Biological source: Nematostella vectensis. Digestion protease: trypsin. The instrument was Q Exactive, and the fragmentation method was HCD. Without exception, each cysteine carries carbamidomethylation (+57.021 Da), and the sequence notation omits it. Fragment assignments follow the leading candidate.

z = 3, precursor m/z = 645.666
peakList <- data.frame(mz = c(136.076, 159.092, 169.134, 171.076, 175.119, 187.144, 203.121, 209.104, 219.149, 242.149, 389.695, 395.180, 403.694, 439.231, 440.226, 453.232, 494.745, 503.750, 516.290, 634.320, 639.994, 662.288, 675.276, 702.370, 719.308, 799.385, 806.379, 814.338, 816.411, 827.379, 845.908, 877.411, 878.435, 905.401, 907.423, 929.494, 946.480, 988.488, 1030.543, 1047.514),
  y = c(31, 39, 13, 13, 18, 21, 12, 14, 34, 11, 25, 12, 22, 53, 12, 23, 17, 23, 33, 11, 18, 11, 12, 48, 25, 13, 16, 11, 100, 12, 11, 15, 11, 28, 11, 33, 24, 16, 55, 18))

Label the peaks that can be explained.
| m/z | ion |
|---|---|
| 175.119 | y1 |
| 516.290 | y4 |
| 702.370 | y5 |
| 816.411 | y6 |
| 929.494 | y7 |
| 1030.543 | y8 |
| 806.379 | b6 |
| 403.694 | b6²⁺ |
| 453.232 | b7²⁺ |
| 503.750 | b8²⁺ |
| 799.385 | y6-NH3 |
| 395.180 | b6-NH3²⁺ |
| 988.488 | b8-H2O |
| 494.745 | b8-H2O²⁺ |
| 639.994 | precursor-NH3³⁺ |
| 136.076 | imm Y |
| 159.092 | imm W |

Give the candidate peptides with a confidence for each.
KDRDQYVTINWNNIR
Assignment confidence: high
Alternatives: none

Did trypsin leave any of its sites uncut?
Yes; the enzyme missed 2, after K1 and R3.

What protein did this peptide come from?
Metalloendopeptidase (NEMVEDRAFT_v1g7293, A7T4M8), residues 43 to 57.

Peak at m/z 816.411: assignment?
m/z 816.411, ion y6, the last 6 residues (NWNNIR), charge 1+.